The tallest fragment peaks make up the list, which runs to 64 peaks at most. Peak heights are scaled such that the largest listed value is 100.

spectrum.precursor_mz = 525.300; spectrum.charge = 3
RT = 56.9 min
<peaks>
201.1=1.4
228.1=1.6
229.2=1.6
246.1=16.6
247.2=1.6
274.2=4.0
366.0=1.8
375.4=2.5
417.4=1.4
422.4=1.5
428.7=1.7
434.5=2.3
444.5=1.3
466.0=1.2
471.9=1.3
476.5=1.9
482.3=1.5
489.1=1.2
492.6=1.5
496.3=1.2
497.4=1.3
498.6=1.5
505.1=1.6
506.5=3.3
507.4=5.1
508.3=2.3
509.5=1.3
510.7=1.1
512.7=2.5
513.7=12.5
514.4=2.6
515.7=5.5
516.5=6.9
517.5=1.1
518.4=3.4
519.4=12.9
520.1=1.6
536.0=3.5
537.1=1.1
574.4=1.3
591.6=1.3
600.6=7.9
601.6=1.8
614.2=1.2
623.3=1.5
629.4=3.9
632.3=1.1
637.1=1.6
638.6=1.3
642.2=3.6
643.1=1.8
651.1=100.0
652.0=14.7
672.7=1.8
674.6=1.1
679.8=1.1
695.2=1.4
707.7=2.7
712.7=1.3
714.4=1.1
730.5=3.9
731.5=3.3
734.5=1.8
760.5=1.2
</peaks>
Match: SSVLKESLDQLVQK
Confidence in the match: very low
Competing matches: RATC(cam)PGLSTLKEIK (very low)
Neutral mass: 1572.878 Da
Ion assignments for the leading candidate: a3+ at 246.1 | b3+ at 274.2 | y11+++ at 434.5 | p-H2O+++ at 519.4 | y11++ at 651.1 | y6+ at 730.5

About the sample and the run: The sample was obtained from Homo sapiens. Experimental condition: strain: Calu-3; material: lung epithelial cells. For digestion, trypsin was used. Instrument: LTQ Orbitrap Velos (fragmentation by CID). Fragment tolerance: 0.5 m/z.